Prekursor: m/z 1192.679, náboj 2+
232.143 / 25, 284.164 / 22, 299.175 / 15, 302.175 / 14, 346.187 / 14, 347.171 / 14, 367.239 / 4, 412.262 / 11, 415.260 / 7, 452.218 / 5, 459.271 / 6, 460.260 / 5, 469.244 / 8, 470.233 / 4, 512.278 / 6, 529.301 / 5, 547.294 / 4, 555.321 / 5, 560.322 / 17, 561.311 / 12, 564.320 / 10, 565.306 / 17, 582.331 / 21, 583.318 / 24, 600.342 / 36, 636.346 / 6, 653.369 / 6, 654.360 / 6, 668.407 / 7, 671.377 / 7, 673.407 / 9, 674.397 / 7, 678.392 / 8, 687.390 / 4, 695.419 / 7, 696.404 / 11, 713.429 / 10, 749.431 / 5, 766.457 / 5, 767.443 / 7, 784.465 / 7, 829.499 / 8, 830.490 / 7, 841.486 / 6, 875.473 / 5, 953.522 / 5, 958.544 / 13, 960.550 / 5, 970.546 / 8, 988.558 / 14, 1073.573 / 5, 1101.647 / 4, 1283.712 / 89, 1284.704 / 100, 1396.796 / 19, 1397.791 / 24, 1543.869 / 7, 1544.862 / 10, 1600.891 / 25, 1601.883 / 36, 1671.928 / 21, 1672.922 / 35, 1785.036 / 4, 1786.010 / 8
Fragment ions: y2 +GR (232.143), y3 +N (346.187), y4 +I (459.271), y5 +T (560.322), y6 +I (673.407), y8 +GV (829.499), y9 +E (958.544), y10 +D (1073.573), y12 +PI (1283.712), y13 +I (1396.796), y14 +F (1543.869), y15 +G (1600.891), y16 +A (1671.928), b3 +STI (302.175), b4 +L (415.260), b5 +N (529.301), b6 +A (600.342), b7 +I (713.429), b8 +A (784.465), b9 +G (841.486), b10 +F (988.558), b11 +I (1101.647), b3-H2O (284.164), b5-NH3 (512.278), b6-H2O (582.331), b6-NH3 (583.318), b7-H2O (695.419), b7-NH3 (696.404), b8-H2O (766.457), b8-NH3 (767.443), b10-H2O (970.546), internal LNA (299.175), internal ILNA (412.262), y12 isotope (1284.704), y13 isotope (1397.791), y14 isotope (1544.862), y15 isotope (1601.883), y16 isotope (1672.922)
Possible peptides:
* STILNAIAGFIPIDEGVITINGR, 99%
Molecular formula: C107H178N28O33; Calculated monoisotopic mass: 2383.3111 Da; Source protein: ABC transporter ATP-binding protein (KIJ12_06115, A0A9Q3SVV4); Position in protein: 43-65; Observed mass: 2383.343 Da; Order not fixed by the main ion series: S1-I3, P12-I13, G16-V17, G22-R23

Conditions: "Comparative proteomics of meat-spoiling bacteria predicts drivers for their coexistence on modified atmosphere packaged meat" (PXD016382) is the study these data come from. Recorded for this sample: material: bacterial cells; medium: meat simulation medium; time: exponential growth phase. The enzyme used for digestion was trypsin. Setup: Q Exactive HF-X, HCD.